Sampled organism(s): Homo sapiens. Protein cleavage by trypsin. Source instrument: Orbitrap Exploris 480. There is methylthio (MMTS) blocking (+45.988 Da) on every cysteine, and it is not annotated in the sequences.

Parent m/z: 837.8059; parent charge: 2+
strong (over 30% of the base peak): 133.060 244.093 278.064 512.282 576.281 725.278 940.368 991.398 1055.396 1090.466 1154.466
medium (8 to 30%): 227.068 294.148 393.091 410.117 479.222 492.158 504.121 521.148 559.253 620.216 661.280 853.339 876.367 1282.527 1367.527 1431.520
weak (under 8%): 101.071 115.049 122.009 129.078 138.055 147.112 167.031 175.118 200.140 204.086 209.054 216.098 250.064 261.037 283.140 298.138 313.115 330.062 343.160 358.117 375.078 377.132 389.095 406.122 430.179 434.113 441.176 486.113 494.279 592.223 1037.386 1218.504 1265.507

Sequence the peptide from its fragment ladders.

The precursor's neutral mass is 1673.597 Da, given m/z 837.8059 and charge 2+.

y ladder as read from the C-terminus, with water plus a proton (19.018) as the base:
y1 147.112: +128.094 = K
y2 294.148: +147.036 = M(+15.99)
y? 576.281: +282.133 = an unread stretch
y? 725.278: +148.997 = C(+45.99)
y? 853.339: +128.061 = Q
y? 940.368: +87.029 = S
y? 1055.396: +115.028 = D
y? 1154.466: +99.070 = V
y? 1282.527: +128.061 = Q
y? 1431.520: +148.993 = C(+45.99)
Remaining mass between the last y ion and MH+: 243.08 = a gap that could be D + Q, or E + N, or G + W

Here is the b series, read from the N-terminus and starting from a proton (1.007):
b2 244.093: +243.086 = a gap that could be D + Q, or E + N, or G + W
b3 393.091: +148.998 = C(+45.99)
b4 521.148: +128.057 = Q
b5 620.216: +99.068 = V

From these steps alone: (243.086 Da)CQVDSQC(282.133 Da)M(+15.99)K.

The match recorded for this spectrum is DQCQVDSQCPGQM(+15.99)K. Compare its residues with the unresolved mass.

243.086 = DQ (calculated 243.086)
282.133 = PGQ (calculated 282.133)
Whole peptide: calculated 1673.598 Da, measured 1673.597.

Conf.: high, 99%
Fragment assignments: immonium Q 101.071, y1 147.112, a2 216.098, b2-NH3 227.068, b2 244.093, internal QC 278.064, internal PGQ 283.140, y2 294.148, internal QVD 343.160, b3-H2O 375.078, internal CQV 377.132, b3 393.091, internal QCQ 406.122, internal CQVD 492.158, b4-NH3 504.121, y5-CH4SO 512.282, b4 521.148, y5-NH3 559.253, y5 576.281, a5 592.223, b5 620.216, y6-CH4SO 661.280, y6 725.278, y7 853.339, y8-CH4SO 876.367, y8 940.368, y9-CH4SO 991.398, y9-H2O 1037.386, y9 1055.396, y10-CH4SO 1090.466, y10 1154.466, y11-NH3 1265.507, y11 1282.527, y12-CH4SO 1367.527, y12 1431.520